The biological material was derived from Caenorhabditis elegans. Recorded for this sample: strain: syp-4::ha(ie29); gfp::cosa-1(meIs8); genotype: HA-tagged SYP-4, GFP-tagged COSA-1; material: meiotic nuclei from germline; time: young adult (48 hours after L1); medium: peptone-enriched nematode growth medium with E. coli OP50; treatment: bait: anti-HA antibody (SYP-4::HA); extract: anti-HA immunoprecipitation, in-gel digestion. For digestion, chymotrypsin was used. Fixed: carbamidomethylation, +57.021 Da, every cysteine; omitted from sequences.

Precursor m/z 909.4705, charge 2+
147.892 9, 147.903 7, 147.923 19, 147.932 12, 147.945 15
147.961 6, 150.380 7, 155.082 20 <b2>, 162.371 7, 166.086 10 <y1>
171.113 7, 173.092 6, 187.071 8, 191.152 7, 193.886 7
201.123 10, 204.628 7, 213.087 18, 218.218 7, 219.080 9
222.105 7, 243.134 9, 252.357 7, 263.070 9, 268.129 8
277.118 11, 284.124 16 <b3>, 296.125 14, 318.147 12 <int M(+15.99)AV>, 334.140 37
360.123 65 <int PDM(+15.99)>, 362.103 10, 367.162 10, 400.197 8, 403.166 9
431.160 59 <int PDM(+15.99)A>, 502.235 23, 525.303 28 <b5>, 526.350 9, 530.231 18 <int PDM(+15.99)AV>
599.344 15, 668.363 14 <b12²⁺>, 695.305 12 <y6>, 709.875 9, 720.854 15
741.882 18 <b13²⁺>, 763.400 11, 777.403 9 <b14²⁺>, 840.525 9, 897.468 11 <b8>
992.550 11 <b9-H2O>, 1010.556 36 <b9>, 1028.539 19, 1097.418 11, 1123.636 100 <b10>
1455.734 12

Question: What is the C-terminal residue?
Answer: Phenylalanine, written F.

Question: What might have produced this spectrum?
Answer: GPEKLKEDLLPDM(+15.99)AVF
P(correct): 99%

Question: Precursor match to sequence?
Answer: By calculation the m/z is 909.4713, which means an error of -0.9 ppm.

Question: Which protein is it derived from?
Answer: Isobutyryl-CoA dehydrogenase, mitochondrial (acdh-9, Q95YB2), residues 123 to 138.

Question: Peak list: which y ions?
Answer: y1 and y6.

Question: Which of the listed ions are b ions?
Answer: b2, b3, b5, b8, b9, b10, b12, b13 and b14.